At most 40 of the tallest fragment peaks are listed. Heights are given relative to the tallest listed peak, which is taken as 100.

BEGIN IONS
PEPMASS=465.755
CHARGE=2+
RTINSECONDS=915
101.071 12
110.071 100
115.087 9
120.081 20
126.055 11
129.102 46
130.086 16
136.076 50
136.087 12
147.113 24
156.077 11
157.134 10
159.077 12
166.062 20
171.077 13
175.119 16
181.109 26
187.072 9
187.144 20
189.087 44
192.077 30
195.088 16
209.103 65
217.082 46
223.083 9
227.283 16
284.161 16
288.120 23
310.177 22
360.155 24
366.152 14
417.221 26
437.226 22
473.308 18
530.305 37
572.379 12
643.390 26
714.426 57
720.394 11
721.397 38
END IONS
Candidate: SEALLNAGR (very high, 99%)
Mods: none; Monoisotopic mass: 929.4930 Da; Share of listed intensity explained: 27%; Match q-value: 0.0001; Precursor neutral mass: 929.495 Da; Order not fixed by the main ion series: S1-E2, N6-G8
Fragment ions:
y1: 175.119
a2: 189.087
b2: 217.082
b3: 288.120
y4: 417.221
y5: 530.305
y6: 643.390
y7: 714.426

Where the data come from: The peptides result from digestion with trypsin. These are HCD spectra.